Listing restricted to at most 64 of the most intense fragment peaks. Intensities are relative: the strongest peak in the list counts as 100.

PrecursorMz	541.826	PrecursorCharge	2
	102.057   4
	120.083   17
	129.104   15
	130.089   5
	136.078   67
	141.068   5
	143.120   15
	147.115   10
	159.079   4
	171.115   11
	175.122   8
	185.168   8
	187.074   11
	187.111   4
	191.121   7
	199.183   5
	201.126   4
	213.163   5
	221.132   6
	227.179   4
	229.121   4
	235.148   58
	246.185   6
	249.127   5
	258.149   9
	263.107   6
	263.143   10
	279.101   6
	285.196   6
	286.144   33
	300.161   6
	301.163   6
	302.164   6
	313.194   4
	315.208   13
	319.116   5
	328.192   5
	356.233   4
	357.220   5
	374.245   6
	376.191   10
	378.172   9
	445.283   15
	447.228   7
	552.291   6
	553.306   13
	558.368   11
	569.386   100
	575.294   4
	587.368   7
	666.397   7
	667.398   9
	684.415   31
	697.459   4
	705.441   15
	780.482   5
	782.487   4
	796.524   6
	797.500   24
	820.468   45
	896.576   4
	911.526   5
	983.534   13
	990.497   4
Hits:
- ADVLDPALLR | 90%
Mods: none | Elemental formula: C48H83N13O15 | Monoisotopic mass: 1081.6132 Da | Bonds covered: 5 of 9 | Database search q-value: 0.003 | Source protein: ATP-dependent zinc metalloprotease FtsH (ftsH, A0A1D2KGM4) | Residues: 320-329 | Protein's organism: Brochothrix thermosphacta | Measured neutral mass: 1081.637 Da | Order not fixed by the main ion series: A1-D2, P6-L9
Fragment matches: 569.39 (y5), 286.14 (b3), 684.42 (y6), 797.50 (y7), 187.07 (b2), 258.15 (a3), 175.12 (y1), 666.40 (y6-18), 285.20 (y5(2+)), 328.19 (internal-DVL), 896.58 (y8), 159.08 (a2)

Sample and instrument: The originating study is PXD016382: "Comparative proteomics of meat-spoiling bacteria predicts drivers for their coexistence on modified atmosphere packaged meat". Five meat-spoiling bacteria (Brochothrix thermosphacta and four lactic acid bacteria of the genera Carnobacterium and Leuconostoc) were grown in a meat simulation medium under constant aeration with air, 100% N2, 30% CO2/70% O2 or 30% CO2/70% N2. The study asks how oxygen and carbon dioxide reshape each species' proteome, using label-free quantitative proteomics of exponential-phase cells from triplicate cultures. Experimental condition: material: bacterial cells; medium: meat simulation medium; time: exponential growth phase. Peptides were produced with trypsin as the protease. How were the spectra acquired? On Q Exactive HF-X, using HCD.